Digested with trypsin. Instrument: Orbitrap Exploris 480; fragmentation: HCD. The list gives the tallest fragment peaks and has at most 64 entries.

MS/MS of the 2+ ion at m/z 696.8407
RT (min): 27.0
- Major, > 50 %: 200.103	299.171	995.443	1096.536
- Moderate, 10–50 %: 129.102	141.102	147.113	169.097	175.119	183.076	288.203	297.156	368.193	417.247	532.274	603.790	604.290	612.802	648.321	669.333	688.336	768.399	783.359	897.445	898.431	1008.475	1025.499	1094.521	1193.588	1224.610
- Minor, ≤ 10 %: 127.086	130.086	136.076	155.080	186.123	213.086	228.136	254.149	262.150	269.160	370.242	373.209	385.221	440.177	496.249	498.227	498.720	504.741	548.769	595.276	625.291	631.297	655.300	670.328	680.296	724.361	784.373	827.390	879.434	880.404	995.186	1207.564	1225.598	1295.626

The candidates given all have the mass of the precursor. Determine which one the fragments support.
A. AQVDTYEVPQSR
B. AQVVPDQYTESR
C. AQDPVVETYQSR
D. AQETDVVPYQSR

Answer: B
How many b and y ions match? 6 for A, 10 for B, 5 for C and 4 for D.

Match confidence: confident
Fragment matches:
- 136.08: imm. Y
- 175.12: y1
- 183.08: b2-NH3
- 200.10: b2
- 262.15: y2
- 299.17: b3
- 498.23: y8^2
- 655.30: y5
- 688.34: p-NH3^2
- 783.36: y6
- 995.44: y8
- 1094.52: y9
- 1193.59: y10